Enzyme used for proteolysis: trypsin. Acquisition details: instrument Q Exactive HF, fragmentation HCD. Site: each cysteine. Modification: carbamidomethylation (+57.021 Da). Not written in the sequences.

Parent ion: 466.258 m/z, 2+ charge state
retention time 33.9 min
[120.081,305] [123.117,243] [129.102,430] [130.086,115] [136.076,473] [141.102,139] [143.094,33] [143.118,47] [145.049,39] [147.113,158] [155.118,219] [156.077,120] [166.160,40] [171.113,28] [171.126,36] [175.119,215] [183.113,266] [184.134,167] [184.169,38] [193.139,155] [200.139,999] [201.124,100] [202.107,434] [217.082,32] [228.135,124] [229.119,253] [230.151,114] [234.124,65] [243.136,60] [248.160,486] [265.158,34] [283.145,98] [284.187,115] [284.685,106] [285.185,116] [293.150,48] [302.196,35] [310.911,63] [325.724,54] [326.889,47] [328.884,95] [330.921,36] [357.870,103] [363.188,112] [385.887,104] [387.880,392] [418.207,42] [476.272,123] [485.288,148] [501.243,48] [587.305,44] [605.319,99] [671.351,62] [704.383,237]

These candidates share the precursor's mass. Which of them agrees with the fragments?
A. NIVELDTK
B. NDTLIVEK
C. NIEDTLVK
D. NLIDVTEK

A: NIVELDTK. b and y ions matched in the spectrum: 7 for A, 1 for B, 3 for C and 4 for D.

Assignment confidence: firm
Peak identities:
- y1, 147.113
- y2, 248.160
- y3, 363.188
- y4, 476.272
- y5, 605.319
- y6, 704.383
- b2, 228.135
- y1-H2O, 129.102
- y1-NH3, 130.086
- y2-H2O, 230.151
- y5-H2O, 587.305
- a2, 200.139